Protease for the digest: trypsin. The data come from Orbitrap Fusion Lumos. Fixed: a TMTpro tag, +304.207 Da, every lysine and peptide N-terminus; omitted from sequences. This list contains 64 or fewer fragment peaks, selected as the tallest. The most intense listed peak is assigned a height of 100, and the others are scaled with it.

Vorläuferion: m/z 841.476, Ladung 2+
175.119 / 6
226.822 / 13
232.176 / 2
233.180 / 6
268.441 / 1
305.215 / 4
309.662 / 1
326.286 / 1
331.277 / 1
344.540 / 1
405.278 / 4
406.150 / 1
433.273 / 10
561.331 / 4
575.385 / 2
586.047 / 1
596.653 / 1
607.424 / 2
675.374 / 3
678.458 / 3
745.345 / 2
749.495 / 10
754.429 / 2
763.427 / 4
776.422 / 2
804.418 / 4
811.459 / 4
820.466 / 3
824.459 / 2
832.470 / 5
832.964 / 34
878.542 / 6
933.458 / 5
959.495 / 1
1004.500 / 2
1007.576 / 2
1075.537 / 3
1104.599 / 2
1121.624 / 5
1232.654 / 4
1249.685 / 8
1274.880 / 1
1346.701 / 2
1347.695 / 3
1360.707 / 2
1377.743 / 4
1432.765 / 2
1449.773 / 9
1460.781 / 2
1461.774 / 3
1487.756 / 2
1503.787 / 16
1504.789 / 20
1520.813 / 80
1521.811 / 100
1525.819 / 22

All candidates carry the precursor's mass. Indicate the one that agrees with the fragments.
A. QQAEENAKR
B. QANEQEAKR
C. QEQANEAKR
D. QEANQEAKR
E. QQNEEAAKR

E
Ion types: b and y; matched: 10 for A, 8 for B, 8 for C, 8 for D and 16 for E.

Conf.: high
Matched peaks:
175.119	y1
607.424	y2
678.458	y3
749.495	y4
878.542	y5
1007.576	y6
1121.624	y7
1249.685	y8
433.273	b1
561.331	b2
675.374	b3
804.418	b4
933.458	b5
1004.500	b6
1075.537	b7
754.429	b8++
1104.599	y7-NH3
1232.654	y8-NH3
405.278	a1
776.422	a4
832.470	precursor-H2O++
832.964	precursor-NH3++
575.385	internal-AAK
305.215	intact tag